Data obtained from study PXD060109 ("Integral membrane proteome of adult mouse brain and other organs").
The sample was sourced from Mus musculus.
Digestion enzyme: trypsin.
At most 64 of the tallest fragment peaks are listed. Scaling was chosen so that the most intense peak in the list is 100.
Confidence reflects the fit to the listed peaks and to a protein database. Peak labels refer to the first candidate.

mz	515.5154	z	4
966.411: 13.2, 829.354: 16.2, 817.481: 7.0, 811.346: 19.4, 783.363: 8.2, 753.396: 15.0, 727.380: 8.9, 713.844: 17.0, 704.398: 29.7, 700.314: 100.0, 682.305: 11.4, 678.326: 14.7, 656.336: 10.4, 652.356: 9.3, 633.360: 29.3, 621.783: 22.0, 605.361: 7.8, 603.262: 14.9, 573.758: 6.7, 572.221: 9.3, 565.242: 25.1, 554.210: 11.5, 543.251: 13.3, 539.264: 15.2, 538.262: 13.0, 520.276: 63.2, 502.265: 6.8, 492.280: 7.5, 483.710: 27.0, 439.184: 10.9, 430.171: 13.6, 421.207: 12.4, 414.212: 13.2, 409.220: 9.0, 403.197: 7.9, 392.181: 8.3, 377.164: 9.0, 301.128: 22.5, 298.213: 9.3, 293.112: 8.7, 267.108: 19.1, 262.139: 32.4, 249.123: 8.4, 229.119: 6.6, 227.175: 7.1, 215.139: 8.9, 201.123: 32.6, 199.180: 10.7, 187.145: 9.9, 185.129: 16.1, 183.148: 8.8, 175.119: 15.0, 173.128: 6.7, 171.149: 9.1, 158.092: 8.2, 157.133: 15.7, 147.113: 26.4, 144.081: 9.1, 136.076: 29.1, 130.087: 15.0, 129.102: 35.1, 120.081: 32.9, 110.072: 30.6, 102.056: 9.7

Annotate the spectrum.
147.11	y(1) +K
262.14	y(2) +D
377.16	y(3) +D
603.26	y(5) +PE
700.31	y(6) +P
829.35	y(7) +E
966.41	y(8) +H
483.71	y(8)(2+)
565.24	y(9)(2+) +Y
621.78	y(10)(2+) +L
678.33	y(11)(2+) +L
713.84	y(12)(2+) +A
421.21	b(3) +KYE
520.28	b(4) +V
633.36	b(5) +L
704.40	b(6) +A
817.48	b(7) +L
129.10	y(1)-18
130.09	y(1)-17
682.31	y(6)-18
811.35	y(7)-18
403.20	b(3)-18
502.27	b(4)-18
492.28	a(4)
605.36	a(5)
157.13	internal-LA-28
185.13	internal-LA
199.18	internal-LL-28
201.12	internal-EV-28
227.18	internal-LL
229.12	internal-EV
267.11	internal-HE
293.11	internal-YE
298.21	internal-LAL
301.13	internal-YH
392.18	internal-YEV
414.21	internal-LYH
430.17	internal-YHE
439.18	internal-PPED
554.21	internal-PPEDD
102.06	E immonium
110.07	H immonium
136.08	Y immonium

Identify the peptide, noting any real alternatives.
{"KYEVLALLYHEPPEDDK": "almost certain, 99%"}